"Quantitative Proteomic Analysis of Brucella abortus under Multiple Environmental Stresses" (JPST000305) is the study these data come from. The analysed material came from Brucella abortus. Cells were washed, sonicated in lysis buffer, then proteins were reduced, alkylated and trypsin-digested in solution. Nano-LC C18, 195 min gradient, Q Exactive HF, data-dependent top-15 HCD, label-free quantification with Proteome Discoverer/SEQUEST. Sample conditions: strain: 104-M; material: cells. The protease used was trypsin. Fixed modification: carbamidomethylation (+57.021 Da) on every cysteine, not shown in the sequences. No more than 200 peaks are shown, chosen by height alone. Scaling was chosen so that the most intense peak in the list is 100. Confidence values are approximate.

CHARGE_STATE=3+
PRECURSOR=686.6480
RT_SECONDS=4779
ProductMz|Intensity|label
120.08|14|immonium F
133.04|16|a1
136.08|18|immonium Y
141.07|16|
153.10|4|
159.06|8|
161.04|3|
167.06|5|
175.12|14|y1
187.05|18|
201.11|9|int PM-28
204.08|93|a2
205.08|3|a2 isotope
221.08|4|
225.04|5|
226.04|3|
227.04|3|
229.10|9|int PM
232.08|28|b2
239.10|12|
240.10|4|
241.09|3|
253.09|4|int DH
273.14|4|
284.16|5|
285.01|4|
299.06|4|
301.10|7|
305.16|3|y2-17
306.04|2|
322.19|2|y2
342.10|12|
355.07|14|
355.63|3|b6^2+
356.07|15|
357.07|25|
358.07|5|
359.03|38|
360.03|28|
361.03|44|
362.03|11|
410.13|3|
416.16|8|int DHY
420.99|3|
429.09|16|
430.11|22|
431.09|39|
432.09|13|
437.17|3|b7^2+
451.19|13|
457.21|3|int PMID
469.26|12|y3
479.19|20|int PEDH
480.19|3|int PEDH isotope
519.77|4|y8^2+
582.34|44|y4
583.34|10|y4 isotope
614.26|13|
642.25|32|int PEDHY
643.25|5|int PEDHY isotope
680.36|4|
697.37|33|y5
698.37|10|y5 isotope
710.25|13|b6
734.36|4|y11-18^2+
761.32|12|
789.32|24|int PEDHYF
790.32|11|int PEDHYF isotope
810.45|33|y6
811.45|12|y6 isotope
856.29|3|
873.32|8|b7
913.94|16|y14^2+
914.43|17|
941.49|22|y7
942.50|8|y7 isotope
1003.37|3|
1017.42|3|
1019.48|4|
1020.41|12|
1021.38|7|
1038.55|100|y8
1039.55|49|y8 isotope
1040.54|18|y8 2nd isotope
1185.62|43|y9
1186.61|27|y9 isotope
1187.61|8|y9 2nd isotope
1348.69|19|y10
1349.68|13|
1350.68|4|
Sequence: CAPEDHYFPMIDLFFR, 99%
Modified residues: only the fixed ones | Calculated monoisotopic mass: 2056.9175 Da | Backbone bonds with an ion: 11 of 15 | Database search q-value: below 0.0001 | Taxon: Brucella abortus | Measured neutral mass: 2056.922 Da